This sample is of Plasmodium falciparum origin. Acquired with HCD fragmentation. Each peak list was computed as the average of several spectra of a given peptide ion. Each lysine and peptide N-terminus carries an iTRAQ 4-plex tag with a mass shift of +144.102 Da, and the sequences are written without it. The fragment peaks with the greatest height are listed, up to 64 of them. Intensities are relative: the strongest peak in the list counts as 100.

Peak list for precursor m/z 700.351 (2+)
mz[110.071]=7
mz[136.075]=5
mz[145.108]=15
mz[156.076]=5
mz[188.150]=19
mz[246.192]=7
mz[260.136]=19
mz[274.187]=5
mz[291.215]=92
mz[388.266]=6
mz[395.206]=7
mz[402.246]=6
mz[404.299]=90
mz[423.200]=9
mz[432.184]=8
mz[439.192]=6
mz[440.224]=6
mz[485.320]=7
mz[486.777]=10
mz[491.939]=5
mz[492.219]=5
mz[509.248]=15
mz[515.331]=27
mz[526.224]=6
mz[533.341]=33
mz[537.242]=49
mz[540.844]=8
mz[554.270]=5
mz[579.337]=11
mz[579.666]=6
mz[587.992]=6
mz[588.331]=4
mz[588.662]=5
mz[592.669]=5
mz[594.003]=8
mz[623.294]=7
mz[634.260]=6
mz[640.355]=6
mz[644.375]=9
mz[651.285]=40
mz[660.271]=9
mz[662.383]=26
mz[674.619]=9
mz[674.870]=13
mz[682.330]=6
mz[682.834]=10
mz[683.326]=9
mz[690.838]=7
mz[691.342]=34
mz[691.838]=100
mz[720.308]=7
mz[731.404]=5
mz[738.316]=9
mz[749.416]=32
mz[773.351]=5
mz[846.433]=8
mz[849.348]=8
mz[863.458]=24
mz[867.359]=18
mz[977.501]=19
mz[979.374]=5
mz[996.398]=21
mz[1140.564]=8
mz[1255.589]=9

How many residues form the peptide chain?
Residue count: 9.

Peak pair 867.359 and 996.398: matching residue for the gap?
Spacing 129.039 -> glutamate (E), residue mass 129.043.

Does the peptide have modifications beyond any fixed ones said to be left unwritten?
No modification to report.

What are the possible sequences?
DYNNSEELK, probability 99%

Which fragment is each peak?
136.075: imm(Y) | 145.108: cleaved tag | 260.136: b1 | 274.187: y1-NH3 | 291.215: y1 | 395.206: a2 | 404.299: y2 | 423.200: b2 | 509.248: a3 | 515.331: y3-H2O | 533.341: y3 | 537.242: b3 | 623.294: a4 | 634.260: b4-NH3 | 644.375: y4-H2O | 651.285: b4 | 662.383: y4 | 691.342: parent-H2O(2+) | 691.838: parent-NH3(2+) | 720.308: b5-H2O | 731.404: y5-H2O | 738.316: b5 | 749.416: y5 | 846.433: y6-NH3 | 849.348: b6-H2O | 863.458: y6 | 867.359: b6 | 977.501: y7 | 979.374: b7-NH3 | 996.398: b7 | 1140.564: y8

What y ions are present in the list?
y1, y2, y3, y4, y5, y6, y7 and y8.

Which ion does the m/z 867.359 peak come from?
It is b6 at m/z 867.359: the first 6 residues (DYNNSE), charge 1+.

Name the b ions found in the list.
b1, b2, b3, b4, b5, b6 and b7.